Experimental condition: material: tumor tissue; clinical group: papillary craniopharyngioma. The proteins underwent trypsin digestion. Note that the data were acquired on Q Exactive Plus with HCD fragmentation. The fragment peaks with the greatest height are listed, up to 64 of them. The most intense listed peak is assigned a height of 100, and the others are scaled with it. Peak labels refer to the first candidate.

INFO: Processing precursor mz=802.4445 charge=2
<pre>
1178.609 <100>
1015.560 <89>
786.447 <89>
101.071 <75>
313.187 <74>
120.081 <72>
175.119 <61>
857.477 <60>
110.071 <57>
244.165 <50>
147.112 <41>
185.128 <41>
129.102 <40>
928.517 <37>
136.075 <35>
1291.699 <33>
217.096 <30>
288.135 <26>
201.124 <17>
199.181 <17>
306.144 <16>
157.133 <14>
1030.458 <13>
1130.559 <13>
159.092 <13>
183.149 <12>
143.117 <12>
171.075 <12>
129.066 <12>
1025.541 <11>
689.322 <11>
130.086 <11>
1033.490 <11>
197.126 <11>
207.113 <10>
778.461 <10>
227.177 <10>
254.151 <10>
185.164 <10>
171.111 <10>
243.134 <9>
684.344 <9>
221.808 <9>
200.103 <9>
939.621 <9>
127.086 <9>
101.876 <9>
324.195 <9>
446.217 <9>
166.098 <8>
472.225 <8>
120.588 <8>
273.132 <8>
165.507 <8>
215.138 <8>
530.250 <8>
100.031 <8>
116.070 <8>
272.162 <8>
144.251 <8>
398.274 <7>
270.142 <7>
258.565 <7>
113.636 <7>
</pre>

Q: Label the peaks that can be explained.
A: 101.071 Imm-Q; 136.075 Imm-Y; 157.133 a2; 175.119 y1; 185.128 b2; 199.181 internal LI-CO; 200.103 internal AQ; 201.124 internal SL; 227.177 internal LI; 313.187 b3; 786.447 y7; 857.477 y8; 928.517 y9; 1015.560 y10; 1178.609 y11; 1291.699 y12

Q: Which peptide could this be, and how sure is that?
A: LAQLYSAAPSNSLIR (very strong, 99%)

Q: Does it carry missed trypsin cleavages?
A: Zero.

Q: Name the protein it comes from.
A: Transient receptor potential cation channel subfamily M member 4 (TRPM4, Q8TD43), residues 460 to 474.

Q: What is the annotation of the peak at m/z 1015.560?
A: m/z 1015.560 = y10; the last 10 residues (SAAPSNSLIR), charge 1+.

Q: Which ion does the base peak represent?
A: The peak at m/z 1178.609 is the ion y11, which here means the last 11 residues (YSAAPSNSLIR), charge 1+.